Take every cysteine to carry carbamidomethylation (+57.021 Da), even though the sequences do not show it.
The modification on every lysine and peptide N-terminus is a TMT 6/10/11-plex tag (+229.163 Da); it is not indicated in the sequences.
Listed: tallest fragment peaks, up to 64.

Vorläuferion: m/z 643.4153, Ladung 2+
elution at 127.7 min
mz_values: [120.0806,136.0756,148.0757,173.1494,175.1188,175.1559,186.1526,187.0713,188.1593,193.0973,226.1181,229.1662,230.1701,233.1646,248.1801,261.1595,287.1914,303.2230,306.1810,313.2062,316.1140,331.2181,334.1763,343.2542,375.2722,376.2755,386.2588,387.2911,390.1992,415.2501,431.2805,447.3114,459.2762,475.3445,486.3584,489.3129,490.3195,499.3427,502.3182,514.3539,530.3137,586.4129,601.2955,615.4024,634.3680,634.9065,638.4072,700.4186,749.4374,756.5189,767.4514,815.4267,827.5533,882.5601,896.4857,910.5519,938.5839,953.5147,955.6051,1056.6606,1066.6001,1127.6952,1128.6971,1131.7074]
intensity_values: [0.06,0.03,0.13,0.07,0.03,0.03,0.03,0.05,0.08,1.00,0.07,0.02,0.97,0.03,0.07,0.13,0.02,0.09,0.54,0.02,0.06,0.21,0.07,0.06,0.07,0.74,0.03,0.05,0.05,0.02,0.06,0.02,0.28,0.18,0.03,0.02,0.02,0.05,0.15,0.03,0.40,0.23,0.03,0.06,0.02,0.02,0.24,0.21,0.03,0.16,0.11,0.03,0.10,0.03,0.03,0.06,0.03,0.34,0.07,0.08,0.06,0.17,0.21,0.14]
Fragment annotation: 376.2755 [y1 +K], 586.4129 [y3 +PL], 756.5189 [y5 +LG], 827.5533 [y6 +A], 955.6051 [y7 +Q], 331.2181 [b1 +T], 459.2762 [b2 +Q], 530.3137 [b3 +A], 700.4186 [b5 +LG], 910.5519 [b7 +PL], 938.5839 [y7-NH3], 303.2230 [a1], 431.2805 [a2], 502.3182 [a3], 882.5601 [a7], 634.9065 [precursor-NH3^2], 230.1701 [tag ion]
Likeliest peptide: TQALGPLK, 95%
Modified residues: only the fixed ones; Chemical formula: C53[13C]8H106N12[15N]2O15; Monoisotopic mass: 1284.8171 Da; Precursor mass error: -0.8 ppm; Bonds covered: 5 of 7; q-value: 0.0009; From protein: Nuclear receptor corepressor 2 (NCOR2, Q9Y618); Location: 1399-1406; Taxon: Homo sapiens; Observed mass: 1284.816 Da; Stretches of unproven order: L4-G5, P6-L7

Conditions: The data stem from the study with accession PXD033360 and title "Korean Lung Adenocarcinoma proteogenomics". Sampled organism(s): Homo sapiens. Conditions of this sample: material: lung tissue; clinical group: never-smoker lung adenocarcinoma without EGFR or ALK alteration; extract: tryptic peptides, high-pH reversed-phase fraction, global proteome; fraction: 18. Protease for the digest: trypsin. Note that the data were acquired on Q Exactive with HCD fragmentation.